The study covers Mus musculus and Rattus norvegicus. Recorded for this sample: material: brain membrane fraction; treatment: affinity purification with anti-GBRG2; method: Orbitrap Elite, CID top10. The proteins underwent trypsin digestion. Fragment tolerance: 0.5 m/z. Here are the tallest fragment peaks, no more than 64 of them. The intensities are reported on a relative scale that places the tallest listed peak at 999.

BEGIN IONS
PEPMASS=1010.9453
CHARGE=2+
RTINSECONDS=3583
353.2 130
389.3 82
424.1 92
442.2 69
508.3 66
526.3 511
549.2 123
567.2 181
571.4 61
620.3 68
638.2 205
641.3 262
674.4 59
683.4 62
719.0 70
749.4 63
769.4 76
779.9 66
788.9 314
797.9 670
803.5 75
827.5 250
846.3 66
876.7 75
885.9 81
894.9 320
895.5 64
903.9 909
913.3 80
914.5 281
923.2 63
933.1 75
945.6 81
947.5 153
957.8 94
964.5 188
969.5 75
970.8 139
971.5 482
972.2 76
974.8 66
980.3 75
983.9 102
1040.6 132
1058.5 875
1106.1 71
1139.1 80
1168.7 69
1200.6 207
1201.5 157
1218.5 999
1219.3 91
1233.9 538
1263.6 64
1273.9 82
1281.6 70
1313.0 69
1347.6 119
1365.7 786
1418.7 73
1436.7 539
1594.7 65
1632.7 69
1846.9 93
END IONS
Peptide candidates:
  (+27.99)-VSPDGTAFC(+57.02)SGSWDHTLR	0.85
  other	0.15
PTMs: formylation on the N-terminus and carbamidomethylation on C9; Chemical formula: C86H125N25O30S; Mass error: +0.8 ppm; Share of listed intensity explained: 70%; Cleavages seen: 15 of 17; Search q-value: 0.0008; Observed mass: 2019.876 Da; Order not fixed by the main ion series: P3-D4, T16-L17
Fragment ions:
389.3 → y3
508.3 → y4-18
526.3 → y4
567.2 → b6-18
638.2 → b7-18
641.3 → y5
674.4 → y11-18^2
683.4 → y11^2
719.0 → y12^2
769.4 → y13^2
788.9 → y14-18^2
797.9 → y14^2
803.5 → b8
827.5 → y6
903.9 → y16^2
914.5 → y7
947.5 → y17^2
971.5 → y8
1040.6 → y9-18
1058.5 → y9
1200.6 → y10-18
1218.5 → y10
1347.6 → y11-18
1365.7 → y11
1418.7 → y12-18
1436.7 → y12
1594.7 → y14
1632.7 → b15
1846.9 → b17